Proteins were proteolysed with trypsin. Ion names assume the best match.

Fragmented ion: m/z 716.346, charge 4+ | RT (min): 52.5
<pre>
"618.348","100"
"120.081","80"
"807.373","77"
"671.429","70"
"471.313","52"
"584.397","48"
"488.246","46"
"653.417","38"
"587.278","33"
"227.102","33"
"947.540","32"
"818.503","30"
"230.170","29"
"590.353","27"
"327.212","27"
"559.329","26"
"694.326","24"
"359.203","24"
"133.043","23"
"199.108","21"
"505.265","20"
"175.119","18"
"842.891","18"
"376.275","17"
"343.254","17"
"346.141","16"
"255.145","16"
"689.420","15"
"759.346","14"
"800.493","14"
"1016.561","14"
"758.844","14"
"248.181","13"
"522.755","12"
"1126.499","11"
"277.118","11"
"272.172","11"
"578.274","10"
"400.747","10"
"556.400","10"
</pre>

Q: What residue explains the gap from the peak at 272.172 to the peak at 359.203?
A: The match is serine (S): gap 87.031, residue mass 87.032.

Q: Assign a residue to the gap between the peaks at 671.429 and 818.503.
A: A gap of 147.074 fits phenylalanine (F), residue mass 147.068.

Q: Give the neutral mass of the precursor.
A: 2861.355 Da, where the mass equals 4 times (m/z − 1.00728).

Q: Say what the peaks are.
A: 175.12: y1, 272.17: y2, 359.20: y3, 488.25: y4, 522.76: y9++, 587.28: y10++, 694.33: y12++, 758.84: y13++, 807.37: y14++, 842.89: y15++, 343.25: b1, 471.31: b2, 584.40: b3, 671.43: b4, 818.50: b5, 947.54: b6, 255.15: y2-NH3, 578.27: y10-H2O++, 653.42: b4-H2O, 800.49: b5-H2O, 556.40: a3, 199.11: internal-TP, 227.10: internal-PE, 277.12: internal-FE, 120.08: F immonium, 133.04: C(cam) immonium, 230.17: intact tag, 759.35: y13++ isotope

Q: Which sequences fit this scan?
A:
#1 (tmt)-LQISFEC(cam)AAPEVDETPRSDESPR, 0.90

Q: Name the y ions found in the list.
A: y1, y2, y3, y4, y9, y10, y12, y13, y14 and y15.